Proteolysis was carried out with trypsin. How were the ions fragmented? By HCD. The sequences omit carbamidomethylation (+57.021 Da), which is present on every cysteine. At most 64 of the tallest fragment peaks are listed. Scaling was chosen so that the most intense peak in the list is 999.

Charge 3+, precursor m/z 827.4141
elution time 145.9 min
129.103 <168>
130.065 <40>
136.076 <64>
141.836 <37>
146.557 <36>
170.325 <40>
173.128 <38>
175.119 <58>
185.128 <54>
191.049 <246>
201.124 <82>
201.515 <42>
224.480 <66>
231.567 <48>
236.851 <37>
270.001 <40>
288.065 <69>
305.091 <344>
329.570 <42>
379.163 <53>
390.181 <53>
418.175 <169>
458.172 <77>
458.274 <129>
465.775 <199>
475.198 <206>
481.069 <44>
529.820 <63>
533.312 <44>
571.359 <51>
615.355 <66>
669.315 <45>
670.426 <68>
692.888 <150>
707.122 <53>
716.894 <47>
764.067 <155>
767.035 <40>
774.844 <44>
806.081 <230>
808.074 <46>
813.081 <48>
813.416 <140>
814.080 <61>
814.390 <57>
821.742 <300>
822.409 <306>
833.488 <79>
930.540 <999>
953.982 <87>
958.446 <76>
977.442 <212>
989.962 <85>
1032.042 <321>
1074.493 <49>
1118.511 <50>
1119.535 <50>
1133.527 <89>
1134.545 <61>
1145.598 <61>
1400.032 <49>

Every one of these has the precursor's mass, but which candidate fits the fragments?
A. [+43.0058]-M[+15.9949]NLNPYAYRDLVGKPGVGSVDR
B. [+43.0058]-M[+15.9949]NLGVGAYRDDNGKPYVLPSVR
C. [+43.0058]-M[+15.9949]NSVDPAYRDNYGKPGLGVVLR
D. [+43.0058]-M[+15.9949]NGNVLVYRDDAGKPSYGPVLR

Candidate B. b and y ions matched: 6 for A, 16 for B, 4 for C and 4 for D.

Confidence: 99%
Peak assignments:
| m/z | ion |
|---|---|
| 930.540 | y8 |
| 305.091 | b2 |
| 1032.042 | y19++ |
| 821.742 | precursor-NH3+++ |
| 191.049 | b1 |
| 806.081 | precursor-CH4SO+++ |
| 475.198 | b4 |
| 465.775 | y8++ |
| 418.175 | b3 |
| 764.067 | y21+++ |
| 458.274 | y4 |
| 953.982 | y17++ |
| 833.488 | y7 |
| 458.172 | b4-NH3 |
| 288.065 | b2-NH3 |
| 670.426 | y6 |
| 615.355 | y11++ |
| 136.076 | immonium Y |
| 529.820 | y9++ |
| 1145.598 | y21++ |
| 175.119 | y1 |
| 390.181 | a3 |
| 571.359 | y5 |
| 1118.511 | b10-H2O |